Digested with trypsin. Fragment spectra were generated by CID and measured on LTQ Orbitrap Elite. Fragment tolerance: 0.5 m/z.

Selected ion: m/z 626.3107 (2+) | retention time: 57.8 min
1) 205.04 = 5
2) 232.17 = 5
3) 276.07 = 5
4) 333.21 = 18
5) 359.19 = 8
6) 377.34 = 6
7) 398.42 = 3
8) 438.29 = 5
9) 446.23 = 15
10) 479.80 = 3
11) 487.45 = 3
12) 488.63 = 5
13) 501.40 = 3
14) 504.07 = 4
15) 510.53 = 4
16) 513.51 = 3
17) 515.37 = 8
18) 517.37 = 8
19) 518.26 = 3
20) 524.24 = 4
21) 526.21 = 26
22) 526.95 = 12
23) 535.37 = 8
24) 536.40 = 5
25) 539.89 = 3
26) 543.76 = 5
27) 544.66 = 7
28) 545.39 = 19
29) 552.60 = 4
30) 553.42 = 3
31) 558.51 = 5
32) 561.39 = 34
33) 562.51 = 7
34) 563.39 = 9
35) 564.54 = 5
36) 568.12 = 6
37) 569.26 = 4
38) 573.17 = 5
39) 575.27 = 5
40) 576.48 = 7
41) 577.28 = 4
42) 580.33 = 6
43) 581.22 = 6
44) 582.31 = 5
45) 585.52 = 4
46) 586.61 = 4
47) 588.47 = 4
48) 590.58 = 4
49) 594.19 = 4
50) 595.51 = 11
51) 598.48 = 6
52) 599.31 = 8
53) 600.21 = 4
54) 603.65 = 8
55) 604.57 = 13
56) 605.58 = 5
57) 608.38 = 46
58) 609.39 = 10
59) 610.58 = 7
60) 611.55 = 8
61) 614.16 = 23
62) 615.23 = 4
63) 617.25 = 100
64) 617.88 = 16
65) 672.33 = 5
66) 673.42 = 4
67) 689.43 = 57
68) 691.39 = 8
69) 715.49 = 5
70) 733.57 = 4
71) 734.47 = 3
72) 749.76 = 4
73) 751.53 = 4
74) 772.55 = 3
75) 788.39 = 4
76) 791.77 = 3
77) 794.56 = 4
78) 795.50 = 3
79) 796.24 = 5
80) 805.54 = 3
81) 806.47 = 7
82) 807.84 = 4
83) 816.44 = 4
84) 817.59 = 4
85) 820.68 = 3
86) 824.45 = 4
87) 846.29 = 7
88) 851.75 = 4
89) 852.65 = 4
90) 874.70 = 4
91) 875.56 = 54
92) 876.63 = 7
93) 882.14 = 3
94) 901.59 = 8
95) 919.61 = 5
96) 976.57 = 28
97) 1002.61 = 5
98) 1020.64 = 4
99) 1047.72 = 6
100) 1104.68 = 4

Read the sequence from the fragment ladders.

With m/z 626.3107 and charge 2+, the precursor has a neutral mass of 1250.607 Da.

In the y series, reading runs from the C-terminus and begins at water plus a proton (19.018):
y2 232.17: +213.15 = a mass that would fit G + R, or N + V
y3 333.21: +101.04 = T
y4 446.23: +113.02 = L/I
y5 561.39: +115.16 = D
y6 689.43: +128.04 = K/Q
y7 875.56: +186.13 = W
y8 976.57: +101.01 = T
y? 1104.68: +128.11 = a mass that would fit K/Q, or A + G
Mass difference, last y ion to MH+: 146.93 = F

Start at 1.007 (a proton) and follow the b series from the N-terminus:
b? 377.34: +376.33 = a gap, not read here
b? 563.39: +186.05 = W
b? 691.39: +128.00 = K/Q
b? 806.47: +115.08 = D
b? 1020.64: +214.17 = a mass that would fit D + V, or L/I + T
Final b -> MH+ less water: 212.96 = a mass that would fit G + R, or N + V

Reading, N- to C-terminus: F<128.11>TW(K/Q)DLT<213.15> (unresolved stretches are given as masses). L stands for leucine or isoleucine, which have the same mass.

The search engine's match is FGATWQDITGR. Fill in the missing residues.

- GA: calculated 128.059, observed 128.11
- GR: calculated 213.123, observed 213.15
The whole peptide comes to 1250.604 Da, against 1250.607 measured.

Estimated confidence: secure, 99%
Explained peaks: y2 (232.17), y3 (333.21), b4-H2O (359.19), b4 (377.34), y4 (446.23), y9-H2O 2+ (515.37), b5-H2O (545.39), y5 (561.39), y5 isotope (562.51), b5 (563.39), p-H2O 2+ (617.25), y6 (689.43), b6 (691.39), b7-H2O (788.39), b7 (806.47), y7 (875.56), y7 isotope (876.63), b8-H2O (901.59), y8 (976.57), b9-H2O (1002.61), b9 (1020.64), y10 (1104.68)